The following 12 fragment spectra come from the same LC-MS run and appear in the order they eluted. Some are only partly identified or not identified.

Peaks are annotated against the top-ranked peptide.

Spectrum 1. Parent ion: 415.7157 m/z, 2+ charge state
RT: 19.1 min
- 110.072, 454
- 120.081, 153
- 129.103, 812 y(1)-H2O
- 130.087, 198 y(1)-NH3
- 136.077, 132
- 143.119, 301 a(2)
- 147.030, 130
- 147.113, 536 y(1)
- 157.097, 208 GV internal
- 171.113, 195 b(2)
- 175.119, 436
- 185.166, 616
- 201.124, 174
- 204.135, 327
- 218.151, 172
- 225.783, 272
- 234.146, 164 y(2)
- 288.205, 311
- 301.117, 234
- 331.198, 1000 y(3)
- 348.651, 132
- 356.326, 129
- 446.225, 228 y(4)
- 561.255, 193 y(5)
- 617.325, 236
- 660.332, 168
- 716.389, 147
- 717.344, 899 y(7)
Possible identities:
1. LGVDDPSK (0.99)

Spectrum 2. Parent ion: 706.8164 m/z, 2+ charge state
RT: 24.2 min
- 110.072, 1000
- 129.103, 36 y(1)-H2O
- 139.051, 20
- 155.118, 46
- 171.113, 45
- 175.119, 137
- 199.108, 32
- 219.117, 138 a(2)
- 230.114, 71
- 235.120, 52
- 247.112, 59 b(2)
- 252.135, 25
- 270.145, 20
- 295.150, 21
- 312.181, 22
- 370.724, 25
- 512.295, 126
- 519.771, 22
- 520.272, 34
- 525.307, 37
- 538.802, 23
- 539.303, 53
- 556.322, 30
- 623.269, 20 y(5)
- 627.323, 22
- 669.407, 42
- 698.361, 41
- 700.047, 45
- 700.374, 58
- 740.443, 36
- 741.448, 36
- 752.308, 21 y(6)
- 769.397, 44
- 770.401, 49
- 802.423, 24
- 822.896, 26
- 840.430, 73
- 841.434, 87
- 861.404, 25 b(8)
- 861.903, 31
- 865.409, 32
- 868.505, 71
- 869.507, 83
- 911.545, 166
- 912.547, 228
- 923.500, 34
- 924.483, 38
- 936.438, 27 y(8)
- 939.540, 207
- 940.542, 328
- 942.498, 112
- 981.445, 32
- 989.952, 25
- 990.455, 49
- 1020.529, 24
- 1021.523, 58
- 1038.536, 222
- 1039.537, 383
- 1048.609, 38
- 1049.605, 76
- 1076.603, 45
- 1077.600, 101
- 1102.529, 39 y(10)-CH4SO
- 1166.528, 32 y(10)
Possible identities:
1. M(ox)VTEALEAM(ox)EEK (0.90)
Further peaks fit a co-eluting peptide: RAQSLLAAGAHPTAAADSLHR, charge 3, m/z 705.38; its peaks: y(1) 175.119, y(2) 312.181, y(4) 512.295, b(5) 556.322, y(5) 627.323, b(6) 669.407, y(6) 698.361, b(7) 740.443, y(7) 769.397, y(8) 840.430, b(9) 868.505, b(10) 939.540, y(10) 1038.536, b(11) 1076.603

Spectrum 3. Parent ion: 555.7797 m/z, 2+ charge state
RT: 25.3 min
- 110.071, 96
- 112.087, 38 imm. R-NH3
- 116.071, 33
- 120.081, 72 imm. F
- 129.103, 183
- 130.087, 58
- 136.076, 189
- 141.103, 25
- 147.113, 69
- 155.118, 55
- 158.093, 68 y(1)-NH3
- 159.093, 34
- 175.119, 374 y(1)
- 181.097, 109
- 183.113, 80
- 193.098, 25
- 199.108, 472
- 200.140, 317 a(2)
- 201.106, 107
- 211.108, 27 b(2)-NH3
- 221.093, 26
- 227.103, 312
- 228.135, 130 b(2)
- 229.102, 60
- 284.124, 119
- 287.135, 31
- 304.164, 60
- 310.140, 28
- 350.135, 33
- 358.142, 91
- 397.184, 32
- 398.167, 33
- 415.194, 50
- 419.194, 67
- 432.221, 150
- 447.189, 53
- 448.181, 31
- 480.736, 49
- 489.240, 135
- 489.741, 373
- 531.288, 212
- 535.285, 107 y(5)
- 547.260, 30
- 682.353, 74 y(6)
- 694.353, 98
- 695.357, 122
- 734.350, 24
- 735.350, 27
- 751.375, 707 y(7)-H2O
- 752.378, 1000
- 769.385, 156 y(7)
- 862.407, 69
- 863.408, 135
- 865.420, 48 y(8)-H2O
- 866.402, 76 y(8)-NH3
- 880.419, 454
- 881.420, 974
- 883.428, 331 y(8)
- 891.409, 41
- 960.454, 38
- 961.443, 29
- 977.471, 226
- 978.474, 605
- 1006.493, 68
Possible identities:
1. NLNSFSSVSR (0.99)

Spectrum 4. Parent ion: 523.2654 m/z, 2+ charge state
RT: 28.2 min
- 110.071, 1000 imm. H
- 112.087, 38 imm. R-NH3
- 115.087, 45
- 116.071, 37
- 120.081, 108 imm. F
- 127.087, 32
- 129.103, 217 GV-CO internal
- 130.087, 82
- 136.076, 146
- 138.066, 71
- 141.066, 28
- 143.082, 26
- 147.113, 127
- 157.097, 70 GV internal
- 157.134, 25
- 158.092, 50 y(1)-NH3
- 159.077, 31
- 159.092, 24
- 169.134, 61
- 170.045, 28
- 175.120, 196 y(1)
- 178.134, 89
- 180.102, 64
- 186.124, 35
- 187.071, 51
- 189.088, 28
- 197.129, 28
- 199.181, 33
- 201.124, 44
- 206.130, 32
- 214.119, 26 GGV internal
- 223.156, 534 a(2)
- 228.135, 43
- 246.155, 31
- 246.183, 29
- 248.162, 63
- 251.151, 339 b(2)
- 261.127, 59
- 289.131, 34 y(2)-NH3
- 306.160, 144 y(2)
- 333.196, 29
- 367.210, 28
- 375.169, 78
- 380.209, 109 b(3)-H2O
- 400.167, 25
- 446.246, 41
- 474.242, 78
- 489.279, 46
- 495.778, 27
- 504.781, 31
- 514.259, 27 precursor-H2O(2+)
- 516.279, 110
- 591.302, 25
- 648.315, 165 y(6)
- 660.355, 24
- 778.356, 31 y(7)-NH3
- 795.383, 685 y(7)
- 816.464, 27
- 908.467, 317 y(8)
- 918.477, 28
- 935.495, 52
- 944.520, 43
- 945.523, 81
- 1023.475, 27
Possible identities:
1. HLFGGVEMR (0.99)

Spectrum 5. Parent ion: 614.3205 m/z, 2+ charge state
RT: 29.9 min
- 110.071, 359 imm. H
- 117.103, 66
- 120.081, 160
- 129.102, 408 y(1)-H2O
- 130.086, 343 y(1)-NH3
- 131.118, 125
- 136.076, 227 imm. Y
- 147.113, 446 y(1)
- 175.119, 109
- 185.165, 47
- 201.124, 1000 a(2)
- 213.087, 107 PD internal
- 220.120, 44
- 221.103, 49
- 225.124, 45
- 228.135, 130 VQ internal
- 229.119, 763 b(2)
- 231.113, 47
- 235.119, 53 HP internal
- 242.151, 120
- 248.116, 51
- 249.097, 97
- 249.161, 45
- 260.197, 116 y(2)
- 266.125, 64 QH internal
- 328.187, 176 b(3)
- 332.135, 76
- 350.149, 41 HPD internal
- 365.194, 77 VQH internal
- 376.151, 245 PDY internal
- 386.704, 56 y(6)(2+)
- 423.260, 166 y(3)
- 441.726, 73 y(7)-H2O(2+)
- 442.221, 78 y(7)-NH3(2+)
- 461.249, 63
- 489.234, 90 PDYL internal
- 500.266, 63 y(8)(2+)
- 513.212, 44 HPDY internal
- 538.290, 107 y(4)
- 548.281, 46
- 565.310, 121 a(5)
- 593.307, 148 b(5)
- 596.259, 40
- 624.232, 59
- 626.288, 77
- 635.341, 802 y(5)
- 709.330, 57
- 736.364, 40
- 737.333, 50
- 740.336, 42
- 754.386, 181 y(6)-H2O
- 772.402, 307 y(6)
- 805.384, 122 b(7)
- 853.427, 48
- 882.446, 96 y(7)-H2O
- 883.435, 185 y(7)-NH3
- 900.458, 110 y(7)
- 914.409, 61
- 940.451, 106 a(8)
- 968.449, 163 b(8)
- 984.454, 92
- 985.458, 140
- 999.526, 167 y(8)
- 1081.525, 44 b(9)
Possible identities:
1. DLVQHPDYLK (0.99)

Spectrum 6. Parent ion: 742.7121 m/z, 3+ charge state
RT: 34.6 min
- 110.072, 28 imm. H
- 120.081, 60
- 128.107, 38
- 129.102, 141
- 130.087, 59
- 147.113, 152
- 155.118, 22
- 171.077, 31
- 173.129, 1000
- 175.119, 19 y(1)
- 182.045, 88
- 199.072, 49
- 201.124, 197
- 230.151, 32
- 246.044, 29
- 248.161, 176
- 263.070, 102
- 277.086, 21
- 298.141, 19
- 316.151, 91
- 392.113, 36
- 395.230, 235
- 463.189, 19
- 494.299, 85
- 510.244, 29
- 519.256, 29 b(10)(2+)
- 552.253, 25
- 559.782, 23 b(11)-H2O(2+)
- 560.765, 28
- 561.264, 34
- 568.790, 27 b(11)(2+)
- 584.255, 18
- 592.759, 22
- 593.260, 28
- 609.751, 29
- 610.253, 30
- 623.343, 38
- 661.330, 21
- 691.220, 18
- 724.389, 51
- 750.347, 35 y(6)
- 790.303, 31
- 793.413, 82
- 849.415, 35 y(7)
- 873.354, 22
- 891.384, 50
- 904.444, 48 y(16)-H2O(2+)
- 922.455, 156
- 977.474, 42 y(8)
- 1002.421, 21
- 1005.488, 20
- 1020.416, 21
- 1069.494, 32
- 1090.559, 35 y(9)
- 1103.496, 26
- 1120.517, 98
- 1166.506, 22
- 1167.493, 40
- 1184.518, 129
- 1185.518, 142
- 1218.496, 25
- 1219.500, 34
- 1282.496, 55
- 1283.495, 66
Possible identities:
1. KGSKPEADHSVIQVVEESMR (0.90)

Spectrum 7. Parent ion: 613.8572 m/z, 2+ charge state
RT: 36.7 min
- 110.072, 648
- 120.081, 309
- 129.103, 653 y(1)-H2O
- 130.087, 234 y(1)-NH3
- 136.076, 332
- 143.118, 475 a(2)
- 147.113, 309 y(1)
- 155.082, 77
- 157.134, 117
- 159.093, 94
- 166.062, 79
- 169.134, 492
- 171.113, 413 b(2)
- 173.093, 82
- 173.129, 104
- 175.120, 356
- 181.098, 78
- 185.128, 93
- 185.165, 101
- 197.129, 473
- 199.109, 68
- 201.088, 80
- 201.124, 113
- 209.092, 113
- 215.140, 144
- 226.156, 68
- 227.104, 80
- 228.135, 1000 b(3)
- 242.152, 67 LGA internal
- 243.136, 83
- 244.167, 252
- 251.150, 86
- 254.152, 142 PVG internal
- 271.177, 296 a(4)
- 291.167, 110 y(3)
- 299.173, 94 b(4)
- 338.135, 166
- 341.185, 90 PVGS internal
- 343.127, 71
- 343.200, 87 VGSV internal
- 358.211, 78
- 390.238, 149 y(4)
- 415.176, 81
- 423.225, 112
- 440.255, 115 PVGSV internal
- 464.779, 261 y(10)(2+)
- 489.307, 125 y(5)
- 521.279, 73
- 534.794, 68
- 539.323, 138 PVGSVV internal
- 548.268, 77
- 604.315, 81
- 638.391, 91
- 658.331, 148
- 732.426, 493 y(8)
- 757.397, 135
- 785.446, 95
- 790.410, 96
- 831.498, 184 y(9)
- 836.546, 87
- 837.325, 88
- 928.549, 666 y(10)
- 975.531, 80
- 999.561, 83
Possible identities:
1. GLGAPVGSVVVGSK (0.99)

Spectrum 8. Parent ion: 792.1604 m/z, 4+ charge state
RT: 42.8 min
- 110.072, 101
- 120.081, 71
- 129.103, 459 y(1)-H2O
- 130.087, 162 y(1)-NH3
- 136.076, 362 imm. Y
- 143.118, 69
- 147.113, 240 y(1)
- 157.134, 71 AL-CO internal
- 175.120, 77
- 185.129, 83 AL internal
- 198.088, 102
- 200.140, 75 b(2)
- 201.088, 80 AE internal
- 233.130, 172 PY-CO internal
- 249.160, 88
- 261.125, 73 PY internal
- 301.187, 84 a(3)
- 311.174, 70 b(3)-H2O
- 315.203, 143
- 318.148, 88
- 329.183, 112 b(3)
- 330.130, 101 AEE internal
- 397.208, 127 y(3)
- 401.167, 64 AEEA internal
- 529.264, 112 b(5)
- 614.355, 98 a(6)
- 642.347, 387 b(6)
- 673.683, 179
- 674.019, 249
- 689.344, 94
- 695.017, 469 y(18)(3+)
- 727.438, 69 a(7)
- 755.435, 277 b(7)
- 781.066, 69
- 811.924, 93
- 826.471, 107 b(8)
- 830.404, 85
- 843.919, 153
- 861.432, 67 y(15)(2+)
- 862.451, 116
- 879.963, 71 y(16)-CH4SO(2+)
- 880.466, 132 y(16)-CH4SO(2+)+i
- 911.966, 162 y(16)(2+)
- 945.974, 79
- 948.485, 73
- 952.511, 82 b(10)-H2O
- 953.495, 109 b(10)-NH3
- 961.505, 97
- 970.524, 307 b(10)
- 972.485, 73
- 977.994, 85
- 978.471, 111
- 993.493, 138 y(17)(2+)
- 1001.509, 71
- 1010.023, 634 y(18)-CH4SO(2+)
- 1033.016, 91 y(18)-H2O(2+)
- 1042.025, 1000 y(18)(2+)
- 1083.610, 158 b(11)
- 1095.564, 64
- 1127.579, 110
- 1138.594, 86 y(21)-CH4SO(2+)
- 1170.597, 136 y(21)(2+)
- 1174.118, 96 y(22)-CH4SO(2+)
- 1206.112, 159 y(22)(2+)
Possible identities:
1. KAEEALLASGLPYTIVRPGGM(ox)ERPTDSYK (0.90)

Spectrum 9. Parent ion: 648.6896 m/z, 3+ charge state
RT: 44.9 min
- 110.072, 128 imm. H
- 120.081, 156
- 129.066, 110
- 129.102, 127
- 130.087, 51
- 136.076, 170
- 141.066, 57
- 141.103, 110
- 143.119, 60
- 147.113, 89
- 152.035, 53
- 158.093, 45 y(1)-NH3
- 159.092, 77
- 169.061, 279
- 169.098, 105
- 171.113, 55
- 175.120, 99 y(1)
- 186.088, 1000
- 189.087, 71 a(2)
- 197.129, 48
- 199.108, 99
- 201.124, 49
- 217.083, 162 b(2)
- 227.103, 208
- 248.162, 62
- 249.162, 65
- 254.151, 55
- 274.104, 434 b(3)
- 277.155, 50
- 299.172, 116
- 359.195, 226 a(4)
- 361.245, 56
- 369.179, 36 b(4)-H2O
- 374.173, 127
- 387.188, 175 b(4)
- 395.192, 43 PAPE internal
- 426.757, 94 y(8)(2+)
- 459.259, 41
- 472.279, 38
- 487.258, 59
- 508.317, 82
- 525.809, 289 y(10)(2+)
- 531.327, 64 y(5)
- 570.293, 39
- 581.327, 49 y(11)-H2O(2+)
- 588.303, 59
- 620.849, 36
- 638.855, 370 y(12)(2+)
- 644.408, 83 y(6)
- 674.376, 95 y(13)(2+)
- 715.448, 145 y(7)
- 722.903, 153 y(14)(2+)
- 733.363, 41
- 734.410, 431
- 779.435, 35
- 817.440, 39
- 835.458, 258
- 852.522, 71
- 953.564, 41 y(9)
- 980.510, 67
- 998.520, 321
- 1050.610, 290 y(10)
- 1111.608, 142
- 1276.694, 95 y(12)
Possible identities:
1. SEGLIPAPEPTHAIAATIR (0.99)
Further peaks fit a co-eluting peptide: GQIYTPEFLTK, charge 2, m/z 648.85; its peaks: y(1) 147.113, b(2) 186.088, y(2) 248.162, b(3) 299.172, y(3) 361.245, y(4) 508.317, y(6) 734.410, y(7) 835.458, y(8) 998.520, y(9) 1111.608

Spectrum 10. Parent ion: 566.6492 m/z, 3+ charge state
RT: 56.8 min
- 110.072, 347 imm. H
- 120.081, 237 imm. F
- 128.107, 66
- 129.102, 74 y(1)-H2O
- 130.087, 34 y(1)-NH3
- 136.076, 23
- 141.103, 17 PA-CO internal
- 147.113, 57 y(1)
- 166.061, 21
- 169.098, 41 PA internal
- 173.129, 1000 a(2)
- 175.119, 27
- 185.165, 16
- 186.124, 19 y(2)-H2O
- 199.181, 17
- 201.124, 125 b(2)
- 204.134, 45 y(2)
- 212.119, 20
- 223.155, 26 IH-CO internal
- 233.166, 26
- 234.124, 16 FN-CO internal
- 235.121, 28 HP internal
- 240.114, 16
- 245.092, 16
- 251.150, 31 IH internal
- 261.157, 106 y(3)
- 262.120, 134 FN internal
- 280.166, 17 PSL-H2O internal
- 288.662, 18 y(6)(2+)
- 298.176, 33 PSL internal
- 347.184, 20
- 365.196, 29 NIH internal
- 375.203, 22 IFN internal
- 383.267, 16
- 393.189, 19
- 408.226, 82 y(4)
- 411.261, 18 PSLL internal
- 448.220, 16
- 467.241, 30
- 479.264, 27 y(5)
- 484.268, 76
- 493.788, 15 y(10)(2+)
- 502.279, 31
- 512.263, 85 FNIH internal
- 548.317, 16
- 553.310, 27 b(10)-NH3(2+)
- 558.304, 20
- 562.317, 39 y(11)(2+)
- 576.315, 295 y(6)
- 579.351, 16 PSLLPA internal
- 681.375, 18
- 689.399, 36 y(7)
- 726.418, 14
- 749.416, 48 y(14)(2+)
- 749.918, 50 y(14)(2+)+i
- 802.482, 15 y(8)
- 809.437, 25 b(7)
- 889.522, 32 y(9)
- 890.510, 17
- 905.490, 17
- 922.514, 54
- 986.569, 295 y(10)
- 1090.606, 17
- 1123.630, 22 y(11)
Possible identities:
1. SIFNIHPSLLPAFGGK (0.99)

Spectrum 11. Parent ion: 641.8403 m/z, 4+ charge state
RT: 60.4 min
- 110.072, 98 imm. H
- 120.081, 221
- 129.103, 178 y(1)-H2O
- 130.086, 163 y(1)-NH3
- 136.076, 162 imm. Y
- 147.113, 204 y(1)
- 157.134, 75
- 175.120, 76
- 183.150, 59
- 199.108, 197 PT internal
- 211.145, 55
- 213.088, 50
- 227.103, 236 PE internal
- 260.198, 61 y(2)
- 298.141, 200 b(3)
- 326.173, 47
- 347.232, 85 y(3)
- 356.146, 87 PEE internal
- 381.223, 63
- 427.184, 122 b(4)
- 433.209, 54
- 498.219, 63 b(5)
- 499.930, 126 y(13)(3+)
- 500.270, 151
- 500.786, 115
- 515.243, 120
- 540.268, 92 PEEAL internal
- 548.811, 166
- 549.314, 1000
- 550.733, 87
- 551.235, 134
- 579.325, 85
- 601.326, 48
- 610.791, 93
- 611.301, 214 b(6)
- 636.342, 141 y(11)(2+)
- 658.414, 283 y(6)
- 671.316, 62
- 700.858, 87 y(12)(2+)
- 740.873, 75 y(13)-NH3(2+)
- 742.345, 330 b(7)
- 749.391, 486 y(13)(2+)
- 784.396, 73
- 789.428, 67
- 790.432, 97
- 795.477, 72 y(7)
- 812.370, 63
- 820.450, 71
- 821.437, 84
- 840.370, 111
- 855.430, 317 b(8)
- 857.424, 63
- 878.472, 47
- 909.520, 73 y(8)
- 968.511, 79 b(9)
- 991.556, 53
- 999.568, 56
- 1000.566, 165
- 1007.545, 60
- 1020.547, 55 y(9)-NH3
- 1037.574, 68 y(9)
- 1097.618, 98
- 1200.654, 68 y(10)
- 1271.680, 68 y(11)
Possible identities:
1. APEEALMILVPEAYQNHPTLSIK (0.99)
Further peaks fit a co-eluting peptide: DPILGVTEAFLADPTPHK, charge 3, m/z 641.01; its peaks: b(2) 213.088, b(3) 326.173, y(3) 381.223, y(5) 579.325, y(8) 878.472

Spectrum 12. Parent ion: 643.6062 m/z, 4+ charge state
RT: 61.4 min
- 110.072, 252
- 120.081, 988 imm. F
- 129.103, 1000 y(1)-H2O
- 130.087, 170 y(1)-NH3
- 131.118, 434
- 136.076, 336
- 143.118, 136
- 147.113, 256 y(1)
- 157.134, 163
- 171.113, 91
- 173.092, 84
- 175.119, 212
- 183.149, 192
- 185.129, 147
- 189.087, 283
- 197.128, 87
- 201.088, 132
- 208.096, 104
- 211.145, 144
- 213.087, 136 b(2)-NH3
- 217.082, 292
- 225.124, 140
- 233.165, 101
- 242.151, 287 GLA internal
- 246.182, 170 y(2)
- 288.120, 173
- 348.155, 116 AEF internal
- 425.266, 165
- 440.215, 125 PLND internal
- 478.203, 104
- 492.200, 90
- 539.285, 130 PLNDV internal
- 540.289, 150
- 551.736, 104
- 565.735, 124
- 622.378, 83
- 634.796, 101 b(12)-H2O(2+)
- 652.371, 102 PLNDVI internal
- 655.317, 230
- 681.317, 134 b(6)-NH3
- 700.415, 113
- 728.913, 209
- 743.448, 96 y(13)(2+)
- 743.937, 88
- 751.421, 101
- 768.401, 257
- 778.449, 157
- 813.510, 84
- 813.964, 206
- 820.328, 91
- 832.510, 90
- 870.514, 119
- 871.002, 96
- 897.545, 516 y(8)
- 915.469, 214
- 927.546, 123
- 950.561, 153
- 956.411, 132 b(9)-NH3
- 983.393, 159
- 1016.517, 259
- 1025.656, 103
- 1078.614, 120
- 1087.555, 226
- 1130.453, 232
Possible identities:
1. QTQKPDMSGLAEFLKPLNDVIVK (0.60)

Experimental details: Digest: trypsin. The fragments were produced by HCD.